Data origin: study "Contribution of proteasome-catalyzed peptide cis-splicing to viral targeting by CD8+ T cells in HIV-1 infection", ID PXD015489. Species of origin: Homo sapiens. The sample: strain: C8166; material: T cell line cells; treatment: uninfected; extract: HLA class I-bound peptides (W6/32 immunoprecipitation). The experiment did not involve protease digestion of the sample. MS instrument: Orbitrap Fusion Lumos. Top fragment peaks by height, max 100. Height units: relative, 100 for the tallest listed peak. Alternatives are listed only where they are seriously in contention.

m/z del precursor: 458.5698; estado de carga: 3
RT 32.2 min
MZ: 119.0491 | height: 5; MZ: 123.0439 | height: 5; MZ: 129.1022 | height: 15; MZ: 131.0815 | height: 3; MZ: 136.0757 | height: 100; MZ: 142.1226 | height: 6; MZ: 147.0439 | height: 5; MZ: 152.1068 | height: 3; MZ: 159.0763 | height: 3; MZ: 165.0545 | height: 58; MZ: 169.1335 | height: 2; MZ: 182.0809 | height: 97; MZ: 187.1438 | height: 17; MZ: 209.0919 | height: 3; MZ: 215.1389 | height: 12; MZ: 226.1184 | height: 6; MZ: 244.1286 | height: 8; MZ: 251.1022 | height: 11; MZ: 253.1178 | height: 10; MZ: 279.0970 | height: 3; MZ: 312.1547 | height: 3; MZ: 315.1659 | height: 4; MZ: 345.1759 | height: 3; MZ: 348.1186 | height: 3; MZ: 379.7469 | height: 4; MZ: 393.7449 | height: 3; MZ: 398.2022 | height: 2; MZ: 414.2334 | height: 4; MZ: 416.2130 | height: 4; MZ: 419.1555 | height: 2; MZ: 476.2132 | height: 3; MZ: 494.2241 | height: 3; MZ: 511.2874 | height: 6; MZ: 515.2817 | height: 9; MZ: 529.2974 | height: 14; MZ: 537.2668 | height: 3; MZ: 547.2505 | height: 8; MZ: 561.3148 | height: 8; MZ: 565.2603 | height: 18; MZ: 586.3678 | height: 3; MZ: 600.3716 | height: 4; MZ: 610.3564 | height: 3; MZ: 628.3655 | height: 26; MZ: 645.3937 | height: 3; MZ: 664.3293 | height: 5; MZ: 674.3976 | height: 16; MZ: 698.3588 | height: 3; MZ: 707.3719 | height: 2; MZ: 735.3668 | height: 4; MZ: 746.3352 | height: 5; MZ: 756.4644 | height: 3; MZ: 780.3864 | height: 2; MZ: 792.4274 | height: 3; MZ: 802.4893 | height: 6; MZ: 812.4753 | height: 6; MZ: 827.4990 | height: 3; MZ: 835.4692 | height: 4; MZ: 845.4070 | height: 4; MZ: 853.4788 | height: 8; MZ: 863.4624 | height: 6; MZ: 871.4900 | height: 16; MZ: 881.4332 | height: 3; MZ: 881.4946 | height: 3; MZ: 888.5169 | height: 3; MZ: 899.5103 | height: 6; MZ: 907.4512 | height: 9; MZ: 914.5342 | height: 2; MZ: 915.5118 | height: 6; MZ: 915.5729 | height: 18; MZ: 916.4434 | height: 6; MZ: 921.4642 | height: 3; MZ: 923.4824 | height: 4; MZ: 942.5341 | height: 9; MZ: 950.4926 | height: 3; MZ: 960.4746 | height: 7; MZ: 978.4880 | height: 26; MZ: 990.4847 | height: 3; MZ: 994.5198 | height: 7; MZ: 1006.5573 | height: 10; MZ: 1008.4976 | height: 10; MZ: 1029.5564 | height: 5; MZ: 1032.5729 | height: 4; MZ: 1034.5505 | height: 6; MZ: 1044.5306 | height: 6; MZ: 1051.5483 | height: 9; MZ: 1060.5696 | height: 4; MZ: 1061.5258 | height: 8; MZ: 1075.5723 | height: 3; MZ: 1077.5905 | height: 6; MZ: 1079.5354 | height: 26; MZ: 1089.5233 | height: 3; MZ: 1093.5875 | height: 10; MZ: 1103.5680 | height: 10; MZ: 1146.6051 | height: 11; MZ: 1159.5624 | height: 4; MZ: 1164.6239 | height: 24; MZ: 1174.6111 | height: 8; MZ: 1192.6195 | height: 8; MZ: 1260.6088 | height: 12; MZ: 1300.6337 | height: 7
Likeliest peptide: LTDKAVKDYSAY
Conf.: high
Modifications: none
Elemental formula: C62H96N14O21
Precursor mass error: +0.1 ppm
Intensity explained: 51%
Cleavages seen: 11 of 11
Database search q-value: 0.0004
Protein: E3 ubiquitin-protein ligase UBR4 (UBR4, Q5T4S7)
Neutral mass: 1372.688 Da
Order not shown by the fragments: none
Ion assignments: int(SA-CO) 131.0815, Y immonium 136.0757, int(SA) 159.0763, y1 182.0809, a2 187.1438, b2 215.1389, int(DK) 244.1286, int(YS) 251.1022, y2 253.1178, int(DY) 279.0970, b3-H2O 312.1547, int(DKA) 315.1659, int(TDK) 345.1759, int(DKAV) 414.2334, int(TDKA) 416.2130, int(KDYS) 494.2241, b5-H2O 511.2874, b5 529.2974, a6 600.3716, b6-H2O 610.3564, b6 628.3655, y6 746.3352, b7 756.4644, y7 845.4070, b8-H2O 853.4788, b8 871.4900, y8 916.4434, a9 1006.5573, b9 1034.5505, y9 1044.5306, b10-H2O 1103.5680, y10 1159.5624, a11 1164.6239, b11-H2O 1174.6111, b11 1192.6195, y11 1260.6088